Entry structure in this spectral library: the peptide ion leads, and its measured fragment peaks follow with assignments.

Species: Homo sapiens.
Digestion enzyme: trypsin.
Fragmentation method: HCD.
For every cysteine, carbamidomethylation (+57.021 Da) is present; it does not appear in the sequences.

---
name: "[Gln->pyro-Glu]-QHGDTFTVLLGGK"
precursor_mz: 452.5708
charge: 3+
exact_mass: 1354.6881
m_z: [120.082, 129.103, 140.045, 147.113, 173.129, 204.135, 221.104, 227.110, 249.099, 259.045, 261.158, 310.984, 327.079, 362.578, 369.127, 374.242, 376.656, 411.174, 421.149, 478.183, 487.325, 504.187, 522.196, 586.398, 623.260, 703.762, 752.304, 833.507, 1275.313]
rel: [0.77, 0.26, 0.07, 0.13, 0.15, 0.21, 0.10, 0.08, 0.59, 0.20, 1.00, 0.11, 0.38, 0.14, 0.90, 0.74, 0.11, 0.49, 0.57, 0.12, 0.72, 0.50, 0.41, 0.16, 0.13, 0.17, 0.62, 0.14, 0.17]
assignment: ["Imm-F", "y1-H2O", null, "y1", null, "y2", "a2", null, "b2", null, "y3", null, null, null, null, "y4", "b7-H2O^2", null, "b4", null, "y5", "b5-H2O", "b5", "y6", null, null, "b7-H2O", null, null]
Est. probability: 0.99